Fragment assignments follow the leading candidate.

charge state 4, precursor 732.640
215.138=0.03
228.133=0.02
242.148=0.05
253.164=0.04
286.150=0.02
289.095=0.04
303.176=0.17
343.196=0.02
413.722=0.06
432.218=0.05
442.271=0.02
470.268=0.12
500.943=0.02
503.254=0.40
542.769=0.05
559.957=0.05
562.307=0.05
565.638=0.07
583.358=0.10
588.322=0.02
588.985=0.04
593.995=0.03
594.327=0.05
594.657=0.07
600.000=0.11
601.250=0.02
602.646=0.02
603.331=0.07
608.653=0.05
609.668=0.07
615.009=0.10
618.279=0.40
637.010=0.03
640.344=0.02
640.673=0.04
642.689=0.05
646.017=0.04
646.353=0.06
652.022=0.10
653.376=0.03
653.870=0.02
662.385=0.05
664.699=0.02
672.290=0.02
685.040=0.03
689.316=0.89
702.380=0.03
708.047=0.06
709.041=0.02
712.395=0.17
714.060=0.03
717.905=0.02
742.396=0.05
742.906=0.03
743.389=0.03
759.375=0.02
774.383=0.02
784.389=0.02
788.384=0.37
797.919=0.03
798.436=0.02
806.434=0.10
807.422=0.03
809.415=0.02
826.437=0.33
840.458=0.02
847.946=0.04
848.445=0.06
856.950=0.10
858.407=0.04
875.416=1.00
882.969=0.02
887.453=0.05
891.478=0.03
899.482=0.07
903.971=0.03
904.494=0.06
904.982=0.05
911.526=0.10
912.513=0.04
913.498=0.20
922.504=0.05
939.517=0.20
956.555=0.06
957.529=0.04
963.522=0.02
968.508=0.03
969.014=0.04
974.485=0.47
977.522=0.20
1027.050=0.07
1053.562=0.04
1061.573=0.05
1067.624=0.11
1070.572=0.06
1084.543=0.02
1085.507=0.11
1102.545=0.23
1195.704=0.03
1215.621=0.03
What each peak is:
  215.138 TL internal
  228.133 NI internal
  242.148 LQ internal
  253.164 b2-NH3+
  286.150 y2-NH3+
  289.095 QC(cam) internal
  303.176 y2+
  343.196 QTL internal
  413.722 b7++
  432.218 y3+
  442.271 a4+
  470.268 b4+
  503.254 y4+
  542.769 y10-H2O++
  583.358 b5+
  601.250 y5-NH3+
  618.279 y5+
  652.022 b16+++
  653.376 b11-H2O++
  653.870 b11-NH3++
  662.385 b11++
  672.290 y6-NH3+
  685.040 b17+++
  689.316 y6+
  712.395 b6+
  714.060 b18+++
  742.396 b12++
  788.384 y7+
  797.919 b13-NH3++
  798.436 a7+
  806.434 b13++
  809.415 b7-NH3+
  826.437 b7+
  847.946 b14-H2O++
  848.445 b14-NH3++
  856.950 b14++
  858.407 y15-NH3++
  875.416 y8+
  904.494 b15-H2O++
  904.982 b15-NH3++
  911.526 a8+
  913.498 b15++
  922.504 b8-NH3+
  939.517 b8+
  968.508 b16-H2O++
  969.014 b16-NH3++
  974.485 y9+
  977.522 b16++
  1027.050 b17++
  1061.573 b18-H2O++
  1067.624 b9+
  1070.572 b18++
  1084.543 y10-H2O+
  1085.507 y10-NH3+
  1102.545 y10+
  1195.704 b10+
  1215.621 y11+
Match: LRAEIENIKKQC(cam)QTLQVSVADAEQR, 0.99
Formula: C122H211N39O42S
Theoretical neutral mass: 2926.5295 Da
Matched intensity: 80%
Source protein: Keratin, type II cytoskeletal 4 (KRT4, P19013)
Protein positions: 365-389
Measured neutral mass: 2926.531 Da
Order taken from the database: L1-E4, Q24-R25

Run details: The sample was taken from Homo sapiens. Recorded for this sample: material: urine; method: MStern blot, Q Exactive, 75 min gradient, DDA. The sample was digested using trypsin. Peptides were fragmented with HCD.